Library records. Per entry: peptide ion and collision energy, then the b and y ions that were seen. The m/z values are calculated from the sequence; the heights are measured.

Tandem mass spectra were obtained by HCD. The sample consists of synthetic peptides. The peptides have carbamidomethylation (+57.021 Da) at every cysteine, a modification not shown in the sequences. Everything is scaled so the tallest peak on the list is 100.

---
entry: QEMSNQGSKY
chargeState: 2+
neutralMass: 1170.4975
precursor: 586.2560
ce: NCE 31
moz: [182.081, 258.108, 310.176, 348.669, 389.149, 392.185, 397.208, 454.230, 457.705, 495.719, 582.288, 590.224, 696.331, 783.363, 862.336, 914.404, 1043.446]
I: [46, 35, 44, 2, 9, 4, 18, 63, 12, 20, 22, 6, 37, 100, 3, 71, 11]
ann: ["y1", "b2", "y2", "y6++", "b3", "y7++", "y3", "y4", "y8++", "b9++", "y5", "b5", "y6", "y7", "b8", "y8", "y9"]

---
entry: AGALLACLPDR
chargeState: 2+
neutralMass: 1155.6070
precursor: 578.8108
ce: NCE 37
moz: [129.066, 175.119, 200.103, 290.146, 313.187, 387.199, 426.271, 500.283, 660.313, 731.350, 844.435, 957.519, 1028.556]
I: [11, 36, 53, 2, 24, 28, 4, 13, 38, 100, 66, 9, 1]
ann: ["b2", "y1", "b3", "y2", "b4", "y3", "b5", "y4", "y5", "y6", "y7", "y8", "y9"]

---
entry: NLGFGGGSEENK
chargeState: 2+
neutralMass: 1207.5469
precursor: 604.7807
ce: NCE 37
moz: [147.113, 228.134, 261.156, 285.156, 390.198, 519.241, 606.273, 663.294, 720.316, 777.337, 924.406, 981.427]
I: [8, 100, 32, 31, 15, 9, 9, 11, 20, 57, 15, 48]
ann: ["y1", "b2", "y2", "b3", "y3", "y4", "y5", "y6", "y7", "y8", "y9", "y10"]

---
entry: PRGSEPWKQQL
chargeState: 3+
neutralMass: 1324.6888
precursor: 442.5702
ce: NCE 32
moz: [132.102, 199.611, 254.161, 260.160, 264.132, 312.659, 398.215, 400.227, 405.698, 527.257, 533.775, 597.804, 624.310, 702.393, 799.446, 810.389, 938.484]
I: [45, 10, 13, 3, 24, 16, 34, 8, 5, 100, 15, 4, 14, 8, 4, 19, 9]
ann: ["y1", "b4++", "b2", "y2", "b5++", "b6++", "b4", "y6++", "b7++", "b5", "b9++", "b10++", "b6", "y5", "y6", "b7", "b8"]

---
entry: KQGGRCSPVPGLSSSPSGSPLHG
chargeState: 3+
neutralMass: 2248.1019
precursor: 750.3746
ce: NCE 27
moz: [213.098, 257.161, 326.182, 376.190, 387.687, 419.706, 423.235, 436.214, 485.748, 510.267, 534.274, 562.785, 563.280, 567.289, 619.327, 640.318, 654.321, 662.843, 687.336, 706.359, 738.378, 749.875, 751.373, 774.368, 838.405, 841.918, 870.428, 913.944, 925.437, 962.471, 970.489, 996.981, 1012.469, 1019.013, 1061.011, 1067.542, 1124.563, 1125.553, 1182.575, 1237.647, 1279.628]
I: [25, 2, 1, 9, 2, 2, 12, 6, 54, 2, 6, 10, 5, 3, 29, 69, 6, 16, 2, 11, 4, 100, 39, 2, 11, 2, 2, 7, 13, 2, 43, 13, 16, 19, 10, 3, 1, 3, 5, 1, 17]
ann: ["y2", "b2", "y3", "y8++", "b7++", "y9++", "y4", "b8++", "b9++", "y5", "b10++", "b11++", "y12++", "y6", "b12++", "y14++", "y7", "b13++", "b6", "b14++", "y16++", "b15++", "y8", "b7", "y9", "b17++", "b18++", "b19++", "y10", "b20++", "b9", "y21++", "y11", "b21++", "y22++", "b10", "b11", "y12", "y13", "b12", "y14"]

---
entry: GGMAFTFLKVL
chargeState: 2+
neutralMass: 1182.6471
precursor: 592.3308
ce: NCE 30
moz: [132.102, 231.170, 246.091, 317.128, 359.265, 464.196, 472.349, 565.244, 619.418, 712.312, 720.465, 825.396, 867.534, 938.571, 953.491, 1052.560]
I: [48, 49, 100, 64, 67, 19, 27, 9, 28, 13, 58, 25, 47, 35, 9, 31]
ann: ["y1", "y2", "b3", "b4", "y3", "b5", "y4", "b6", "y5", "b7", "y6", "b8", "y7", "y8", "b9", "b10"]

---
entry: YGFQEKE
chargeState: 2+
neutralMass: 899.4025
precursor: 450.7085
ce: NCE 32
moz: [148.060, 221.092, 276.155, 369.177, 405.198, 533.257, 680.325, 737.346]
I: [23, 34, 53, 21, 43, 27, 41, 100]
ann: ["y1", "b2", "y2", "y6++", "y3", "y4", "y5", "y6"]

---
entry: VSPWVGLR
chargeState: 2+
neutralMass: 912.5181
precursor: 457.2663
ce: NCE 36
moz: [175.119, 187.108, 288.203, 345.224, 364.216, 444.293, 630.372, 727.425, 814.457]
I: [16, 10, 2, 30, 25, 85, 100, 57, 9]
ann: ["y1", "b2", "y2", "y3", "y6++", "y4", "y5", "y6", "y7"]

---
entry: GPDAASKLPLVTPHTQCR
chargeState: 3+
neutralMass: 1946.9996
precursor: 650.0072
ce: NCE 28
moz: [155.081, 270.108, 341.146, 351.161, 399.687, 412.183, 450.211, 525.303, 564.256, 575.827, 604.814, 627.310, 661.356, 701.315, 725.403, 740.394, 768.919, 798.368, 804.438, 897.470, 899.415, 950.531, 998.484, 1049.599, 1150.647, 1208.620]
I: [7, 27, 20, 20, 73, 13, 20, 7, 20, 7, 47, 7, 27, 13, 13, 20, 40, 100, 20, 13, 27, 13, 13, 13, 20, 20]
ann: ["b2", "b3", "b4", "y5++", "y6++", "b5", "y7++", "b11++", "y4", "b12++", "y10++", "b7", "y11++", "y5", "y12++", "b8", "y13++", "y6", "y14++", "y16++", "y7", "b10", "y8", "b11", "b12", "y10"]

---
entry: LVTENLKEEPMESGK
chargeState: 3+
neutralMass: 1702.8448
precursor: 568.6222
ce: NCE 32
moz: [147.113, 204.134, 213.160, 291.166, 314.207, 324.655, 420.209, 517.745, 551.249, 557.293, 574.287, 631.308, 648.302, 695.830, 746.353, 777.345, 795.888, 906.387, 1034.482, 1147.566, 1261.609]
I: [5, 7, 20, 18, 1, 5, 6, 4, 3, 1, 3, 16, 26, 9, 100, 7, 23, 18, 14, 4, 3]
ann: ["y1", "y2", "b2", "y3", "b3", "y6++", "y4", "y9++", "y5", "b5", "y10++", "y11++", "y6", "y12++", "y13++", "y7", "y14++", "y8", "y9", "y10", "y11"]